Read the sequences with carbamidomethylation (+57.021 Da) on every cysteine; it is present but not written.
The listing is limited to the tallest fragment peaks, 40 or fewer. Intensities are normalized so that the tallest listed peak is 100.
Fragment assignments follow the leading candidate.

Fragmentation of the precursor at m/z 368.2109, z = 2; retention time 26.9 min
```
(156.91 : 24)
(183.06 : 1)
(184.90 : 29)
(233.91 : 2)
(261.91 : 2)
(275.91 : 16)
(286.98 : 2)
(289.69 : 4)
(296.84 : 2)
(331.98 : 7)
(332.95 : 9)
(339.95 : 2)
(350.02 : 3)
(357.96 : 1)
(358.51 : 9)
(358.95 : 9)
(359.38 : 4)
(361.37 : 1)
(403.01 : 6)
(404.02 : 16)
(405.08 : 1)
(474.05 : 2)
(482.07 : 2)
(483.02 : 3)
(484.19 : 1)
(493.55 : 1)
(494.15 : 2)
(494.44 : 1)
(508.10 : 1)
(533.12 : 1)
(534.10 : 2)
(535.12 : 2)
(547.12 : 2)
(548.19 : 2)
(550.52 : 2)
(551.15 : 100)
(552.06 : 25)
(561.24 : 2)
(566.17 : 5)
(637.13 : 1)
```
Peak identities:
551.15,y5
184.90,b2
552.06,y5 iso1
156.91,a2 or y1-H2O
275.91,y5++
404.02,y4
332.95,y3
358.95,prec-H2O++
331.98,b3
403.01,b4
261.91,y2
474.05,b5
534.10,y5-NH3
405.08,y4 iso1
Interpretation: AIFAASR
Certainty: very high, 99%
Next best: -
Modifications: none
Chemical formula: C33H54N10O9
Precursor mass error: -0.4 ppm
Bond coverage: 4 of 6
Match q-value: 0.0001
Precursor neutral mass: 734.407 Da
Stretches of unproven order: A1-I2, S6-R7

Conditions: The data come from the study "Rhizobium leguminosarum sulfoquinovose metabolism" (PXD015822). This sample is of Rhizobium cf. leguminosarum origin. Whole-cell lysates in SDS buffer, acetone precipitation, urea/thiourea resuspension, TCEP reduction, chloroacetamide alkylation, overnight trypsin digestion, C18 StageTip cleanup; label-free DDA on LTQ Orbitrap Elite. The sample: material: whole cell lysate; treatment: sulfoquinovose. Digestion protease: trypsin. The spectra come from LTQ Orbitrap Elite, and fragmentation was by CID. MS2 resolution: low (0.5 m/z tolerance).